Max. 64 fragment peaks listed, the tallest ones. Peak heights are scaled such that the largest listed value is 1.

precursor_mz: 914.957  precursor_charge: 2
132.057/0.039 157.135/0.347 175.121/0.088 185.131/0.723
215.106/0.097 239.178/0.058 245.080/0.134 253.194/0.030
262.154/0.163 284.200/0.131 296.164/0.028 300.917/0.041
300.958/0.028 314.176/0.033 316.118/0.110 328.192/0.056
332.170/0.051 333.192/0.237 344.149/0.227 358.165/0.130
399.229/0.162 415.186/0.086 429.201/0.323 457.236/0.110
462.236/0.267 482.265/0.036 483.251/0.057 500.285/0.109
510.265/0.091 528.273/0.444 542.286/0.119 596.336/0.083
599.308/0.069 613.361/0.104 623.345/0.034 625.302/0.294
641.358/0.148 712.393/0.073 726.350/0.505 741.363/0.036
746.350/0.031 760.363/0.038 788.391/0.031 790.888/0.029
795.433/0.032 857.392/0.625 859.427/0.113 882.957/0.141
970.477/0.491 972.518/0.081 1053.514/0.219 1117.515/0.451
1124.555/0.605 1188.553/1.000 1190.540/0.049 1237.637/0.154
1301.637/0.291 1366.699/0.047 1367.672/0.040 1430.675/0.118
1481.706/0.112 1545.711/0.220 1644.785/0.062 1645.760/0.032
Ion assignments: 175.121 is y(1) +R, 262.154 is y(2) +S, 333.192 is y(3) +A, 462.236 is y(4) +E, 625.302 is y(5) +Y, 726.350 is y(6) +T, 857.392 is y(7) +M, 970.477 is y(8) +L, 1117.515 is y(9) +M[+15.9949], 1188.553 is y(10) +A, 1301.637 is y(11) +I, 1430.675 is y(12) +E, 1545.711 is y(13) +D, 1644.785 is y(14) +V, 185.131 is b(2) +AL, 284.200 is b(3) +V, 399.229 is b(4) +D, 528.273 is b(5) +E, 641.358 is b(6) +I, 712.393 is b(7) +A, 859.427 is b(8) +M[+15.9949], 972.518 is b(9) +L, 1367.672 is b(12) +MTY, 1053.514 is y(9)-CH4SO, 1124.555 is y(10)-CH4SO, 1237.637 is y(11)-CH4SO, 1481.706 is y(13)-CH4SO, 510.265 is b(5)-H2O, 623.345 is b(6)-H2O, 795.433 is b(8)-CH4SO, 157.135 is a(2), 613.361 is a(6), 882.957 is precursor-CH4SO++, 215.106 is internal VD, 245.080 is internal DE, 296.164 is internal EIA-H2O, 314.176 is internal EIA, 328.192 is internal LVD, 332.170 is internal IAM[+15.9949], 344.149 is internal VDE, 358.165 is internal DEI, 429.201 is internal DEIA, 457.236 is internal LVDE
Call: ALVDEIAM[+15.9949]LMTYEASR
How sure: near certain
Modifications: oxidation on M8
Intensity explained: 89%
Cleavages seen: 14 of 15
Observed mass: 1827.899 Da
Residues whose order the peaks leave open: A1-L2

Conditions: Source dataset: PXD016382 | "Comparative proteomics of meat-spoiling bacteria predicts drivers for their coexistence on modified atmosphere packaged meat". Recorded for this sample: material: bacterial cells; medium: meat simulation medium; time: exponential growth phase. Cleavage enzyme: trypsin. The instrument was Q Exactive HF-X, and the fragmentation method was HCD.